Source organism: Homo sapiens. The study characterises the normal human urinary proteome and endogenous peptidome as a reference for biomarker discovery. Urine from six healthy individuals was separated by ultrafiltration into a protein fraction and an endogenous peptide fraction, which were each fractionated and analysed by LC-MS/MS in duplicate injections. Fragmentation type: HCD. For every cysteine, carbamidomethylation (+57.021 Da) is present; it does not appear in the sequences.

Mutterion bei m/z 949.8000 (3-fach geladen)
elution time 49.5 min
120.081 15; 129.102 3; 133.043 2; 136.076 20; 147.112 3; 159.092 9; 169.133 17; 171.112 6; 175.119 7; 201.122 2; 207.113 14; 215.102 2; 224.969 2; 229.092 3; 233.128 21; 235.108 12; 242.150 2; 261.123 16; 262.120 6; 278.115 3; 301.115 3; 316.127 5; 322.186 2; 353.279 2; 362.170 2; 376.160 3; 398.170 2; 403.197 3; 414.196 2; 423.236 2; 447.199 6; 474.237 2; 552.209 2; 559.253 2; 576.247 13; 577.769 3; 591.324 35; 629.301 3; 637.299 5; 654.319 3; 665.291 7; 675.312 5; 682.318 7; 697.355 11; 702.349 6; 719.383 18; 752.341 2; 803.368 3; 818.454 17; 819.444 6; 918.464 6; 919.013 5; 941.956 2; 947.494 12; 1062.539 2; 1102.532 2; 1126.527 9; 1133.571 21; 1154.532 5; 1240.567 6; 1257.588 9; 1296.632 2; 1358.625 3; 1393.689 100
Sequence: AYYNGISLFNNPVPYWEVQPATFR isolated at M+1
Certainty: 85%
Mods: none
Formula: C136H188N32O36
Theoretical neutral mass: 2845.3864 Da
Explained intensity: 83%
Source protein: Biglycan (BGN, P21810)
Organism: Homo sapiens
Measured neutral mass: 2846.378 Da (M+1 peak)
Labelled peaks: y1 +R at 175.119; y2 +F at 322.186; y3 +T at 423.236; y5 +PA at 591.324; y6 +Q at 719.383; y7 +V at 818.454; y8 +E at 947.494; y9 +W at 1133.571; y10 +Y at 1296.632; y11 +P at 1393.689; y11++ at 697.355; b2 +AY at 235.108; b3 +Y at 398.170; b6 +NGI at 682.318; b11 at 1257.588; y6-NH3 at 702.349; b5-NH3 at 552.209; b6-NH3 at 665.291; b10-NH3 at 1126.527; b11-NH3 at 1240.567; a2 at 207.113; a6 at 654.319; int. GI at 171.112; int. IS at 201.122; int. NN at 229.092; int. PY-CO at 233.128; int. PY at 261.123; int. FN at 262.120; int. YN at 278.115; int. WE at 316.127; int. FNN at 376.160; int. PYW at 447.199; int. PYWE at 576.247; int. PYWEV at 675.312; int. PYWEVQ at 803.368; imm(F) at 120.081; imm(Y) at 136.076; imm(W) at 159.092